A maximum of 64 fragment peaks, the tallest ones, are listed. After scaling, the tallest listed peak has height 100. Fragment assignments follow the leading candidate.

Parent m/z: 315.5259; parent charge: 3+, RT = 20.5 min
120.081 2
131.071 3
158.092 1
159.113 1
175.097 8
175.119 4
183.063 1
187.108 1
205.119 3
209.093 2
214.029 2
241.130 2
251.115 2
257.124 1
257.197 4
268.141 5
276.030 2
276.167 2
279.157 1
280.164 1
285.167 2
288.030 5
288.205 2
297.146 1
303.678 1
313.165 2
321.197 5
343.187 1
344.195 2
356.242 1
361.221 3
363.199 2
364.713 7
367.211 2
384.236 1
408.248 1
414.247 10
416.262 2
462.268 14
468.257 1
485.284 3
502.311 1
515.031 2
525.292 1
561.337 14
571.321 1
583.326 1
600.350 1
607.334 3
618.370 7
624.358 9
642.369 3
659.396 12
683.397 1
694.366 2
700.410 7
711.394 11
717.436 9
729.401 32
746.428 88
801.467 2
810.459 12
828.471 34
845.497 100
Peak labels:
| m/z | ion |
|---|---|
| 205.12 | y2 +SV |
| 361.22 | y3 +R |
| 462.27 | y4 +T |
| 561.34 | y5 +V |
| 717.44 | y6 +R |
| 845.50 | y7 +Q |
| 384.24 | b3 +VQR |
| 414.25 | b7^2+ |
| 187.11 | y2-18 |
| 344.20 | y3-17 |
| 700.41 | y6-17 |
| 828.47 | y7-17 |
| 367.21 | b3-17 |
| 810.46 | b7-17 |
| 356.24 | a3 |
| 285.17 | int QR |
| 485.28 | int QRVT |
Ranked matches: {"VQRVTRSV": "98%"}
Formula: C39H73N15O12
Monoisotopic mass: 943.5563 Da
Precursor mass error: -0.5 ppm
Explained intensity: 46%
Backbone bonds with an ion: 7 of 7
Protein match: Proliferation marker protein Ki-67 (MKI67, P46013)
Taxon: Homo sapiens
Measured neutral mass: 943.556 Da

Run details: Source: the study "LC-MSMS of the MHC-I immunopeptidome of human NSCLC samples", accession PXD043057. Sample origin: Homo sapiens. Recorded for this sample: material: lung tumor tissue; clinical group: non-small cell lung carcinoma; extract: MHC class I immunoprecipitation (W6/32), eluted peptides. These peptides were analyzed without prior protease digestion. Mass spectrometer used: orbitrap.